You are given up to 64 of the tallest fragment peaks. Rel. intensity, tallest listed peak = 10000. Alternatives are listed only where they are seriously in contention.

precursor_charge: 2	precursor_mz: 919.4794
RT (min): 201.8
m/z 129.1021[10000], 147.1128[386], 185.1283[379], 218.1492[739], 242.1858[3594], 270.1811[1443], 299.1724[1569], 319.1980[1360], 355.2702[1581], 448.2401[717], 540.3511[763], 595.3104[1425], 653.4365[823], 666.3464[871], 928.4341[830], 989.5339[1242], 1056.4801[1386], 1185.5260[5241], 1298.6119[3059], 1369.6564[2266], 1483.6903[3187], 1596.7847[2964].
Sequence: LKLNAIEQMMAFETAK
ID confidence: very strong
Modified residues: none
Matched intensity: 94%
Bonds covered: 13 of 15
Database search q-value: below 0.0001
From protein: Fatty acid oxidation complex subunit alpha (fadB, Q88L02)
Matched peaks: y1-H2O = 129.1021 | y1 = 147.1128 | int AI = 185.1283 | y2 = 218.1492 | b2 = 242.1858 | int LNA = 299.1724 | y3 = 319.1980 | b3 = 355.2702 | y4 = 448.2401 | b5 = 540.3511 | y5 = 595.3104 | b6 = 653.4365 | y6 = 666.3464 | y8 = 928.4341 | y9 = 1056.4801 | y10 = 1185.5260 | y11 = 1298.6119 | y12 = 1369.6564 | y13 = 1483.6903 | y14 = 1596.7847

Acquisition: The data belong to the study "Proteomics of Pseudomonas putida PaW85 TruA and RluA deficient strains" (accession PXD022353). Taxonomy: Pseudomonas putida KT2440. Recorded for this sample: strain: PaW85 (KT2440 isogenic); material: whole cells; genotype: wild type; medium: M9 glucose + casamino acids; time: mid-log phase. Digestion of the proteins employed trypsin. The data come from LTQ Orbitrap XL.